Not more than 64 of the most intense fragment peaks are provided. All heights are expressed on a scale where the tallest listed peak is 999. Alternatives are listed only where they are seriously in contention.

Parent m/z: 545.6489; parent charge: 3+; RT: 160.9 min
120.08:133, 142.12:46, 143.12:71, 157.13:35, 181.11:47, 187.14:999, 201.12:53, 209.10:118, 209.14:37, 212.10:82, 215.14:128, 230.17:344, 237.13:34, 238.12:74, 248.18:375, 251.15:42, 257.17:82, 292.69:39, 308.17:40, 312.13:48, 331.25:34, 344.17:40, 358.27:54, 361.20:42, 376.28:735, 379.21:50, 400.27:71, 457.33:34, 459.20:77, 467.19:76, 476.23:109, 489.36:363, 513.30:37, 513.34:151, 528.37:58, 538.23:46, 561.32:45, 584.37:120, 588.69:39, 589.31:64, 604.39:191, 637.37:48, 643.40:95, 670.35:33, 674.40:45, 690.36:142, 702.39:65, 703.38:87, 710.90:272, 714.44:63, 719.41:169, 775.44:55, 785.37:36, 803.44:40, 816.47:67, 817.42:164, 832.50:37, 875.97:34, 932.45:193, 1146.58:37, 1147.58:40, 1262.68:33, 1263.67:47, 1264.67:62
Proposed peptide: TLFGRDLLDDLK[TMT6plex], 99%
Mods: a TMT 6/10/11-plex tag on K12 | Molecular formula: C71[13C]4H124N17[15N]O22 | Calculated monoisotopic mass: 1633.9242 Da | Mass error: +0.4 ppm | Share of listed intensity explained: 56% | Backbone bonds with an ion: 8 of 11 | Precursor neutral mass: 1633.925 Da | Residues whose order the peaks leave open: T1-L2, G4-D6
Interpreted peaks:
imm. F: 120.08
a2: 187.14
b2: 215.14
tag ion: 230.17
y1-H2O: 358.27
FGR internal: 361.20
y1: 376.28
FGRD internal: 476.23
y2: 489.36
y3: 604.39
y9++: 637.37
b6: 690.36
y4-NH3: 702.39
y10++: 710.90
y4: 719.41
a7: 775.44
b7: 803.44
y5: 832.50
b10: 1146.58
b10 iso1: 1147.58

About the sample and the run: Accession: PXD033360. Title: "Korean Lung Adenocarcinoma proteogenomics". The specimen is from Homo sapiens. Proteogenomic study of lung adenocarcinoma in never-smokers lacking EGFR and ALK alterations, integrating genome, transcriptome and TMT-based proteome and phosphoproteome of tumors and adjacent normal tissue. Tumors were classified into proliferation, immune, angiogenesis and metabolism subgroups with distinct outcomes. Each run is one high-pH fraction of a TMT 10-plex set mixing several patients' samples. Recorded for this sample: material: lung tissue; clinical group: never-smoker lung adenocarcinoma without EGFR or ALK alteration; extract: tryptic peptides, high-pH reversed-phase fraction, global proteome; fraction: 17. Proteolysis was carried out with trypsin. Which instrument and fragmentation? Q Exactive and HCD.